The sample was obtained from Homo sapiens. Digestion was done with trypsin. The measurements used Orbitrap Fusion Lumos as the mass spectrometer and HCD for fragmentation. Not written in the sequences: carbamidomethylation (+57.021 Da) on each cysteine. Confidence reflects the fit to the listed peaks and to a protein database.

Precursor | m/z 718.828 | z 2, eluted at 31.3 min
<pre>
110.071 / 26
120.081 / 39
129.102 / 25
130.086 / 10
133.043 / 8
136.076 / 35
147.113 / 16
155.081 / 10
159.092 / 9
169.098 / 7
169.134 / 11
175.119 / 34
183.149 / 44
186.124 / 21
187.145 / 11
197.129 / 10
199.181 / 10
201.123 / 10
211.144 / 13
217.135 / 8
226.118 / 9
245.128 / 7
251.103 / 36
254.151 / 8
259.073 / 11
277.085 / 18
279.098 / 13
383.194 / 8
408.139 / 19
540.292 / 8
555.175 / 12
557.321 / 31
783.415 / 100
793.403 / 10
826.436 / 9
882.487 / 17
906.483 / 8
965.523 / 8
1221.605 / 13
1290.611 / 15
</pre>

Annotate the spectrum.
136.076,imm(Y)
159.092,imm(W)
169.134,int(VP-CO)
175.119,y1
197.129,int(VP)
251.103,a2
259.073,int(EM[Oxidation]-H2O)
277.085,int(EM[Oxidation])
279.098,b2
408.139,b3
540.292,y4-NH3
555.175,b4
557.321,y4
783.415,y6
882.487,y7
965.523,y8-CH4SO

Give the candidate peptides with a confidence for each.
DYEM[Oxidation]VPEPVWR (prob. 99%)